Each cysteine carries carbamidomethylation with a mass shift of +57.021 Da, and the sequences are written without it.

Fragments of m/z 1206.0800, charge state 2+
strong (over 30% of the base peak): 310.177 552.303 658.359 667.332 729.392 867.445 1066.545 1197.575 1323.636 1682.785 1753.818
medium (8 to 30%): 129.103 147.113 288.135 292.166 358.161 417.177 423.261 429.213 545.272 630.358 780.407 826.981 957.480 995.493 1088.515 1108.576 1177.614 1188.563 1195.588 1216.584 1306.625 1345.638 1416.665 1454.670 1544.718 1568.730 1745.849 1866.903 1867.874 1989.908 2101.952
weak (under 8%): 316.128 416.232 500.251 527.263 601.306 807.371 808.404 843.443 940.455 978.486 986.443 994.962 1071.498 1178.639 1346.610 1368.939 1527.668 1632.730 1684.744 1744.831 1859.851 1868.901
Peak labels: {"147.113": "y1 +K", "310.177": "y2 +Y", "423.261": "y3 +I", "552.303": "y4 +E", "667.332": "y5 +D", "780.407": "y6 +I", "867.445": "y7 +S", "995.493": "y8 +Q", "1066.545": "y9 +A", "1195.588": "y10 +E", "1323.636": "y11 +Q", "1454.670": "y12 +M", "1568.730": "y13 +N", "1682.785": "y14 +N", "1753.818": "y15 +A", "1866.903": "y16 +L", "416.232": "b3 +KTW", "545.272": "b4 +E", "658.359": "b5 +L", "729.392": "b6 +A", "843.443": "b7 +N", "957.480": "b8 +N", "1088.515": "b9 +M", "1216.584": "b10 +Q", "1345.638": "b11 +E", "1416.665": "b12 +A", "1544.718": "b13 +Q", "1744.831": "b15 +SI", "1859.851": "b16 +D", "994.962": "b17++ +E", "2101.952": "b18 +I", "129.103": "y1-H2O", "292.166": "y2-H2O", "978.486": "y8-NH3", "1306.625": "y11-NH3", "527.263": "b4-H2O", "940.455": "b8-NH3", "1071.498": "b9-NH3", "1527.668": "b13-NH3", "807.371": "b14-H2O++", "986.443": "b17-NH3++", "630.358": "a5", "1197.575": "precursor-NH3++", "288.135": "internal TW", "316.128": "internal WE", "358.161": "internal IDE", "417.177": "internal TWE", "429.213": "internal WEL", "500.251": "internal WELA"}
Proposed peptides:
1) KTWELANNMQEAQSIDEIYK, 99%
Theoretical neutral mass: 2410.1475 Da | Precursor error: -0.8 ppm | Bonds covered: 17 of 19 | Protein match: COP9 signalosome complex subunit 5 (COPS5, Q92905) | Position in protein: 11-30 | Species: Homo sapiens | Order taken from the database: K1-W3

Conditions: In terms of species, the sample is from Homo sapiens. The peptide ions were fragmented by HCD.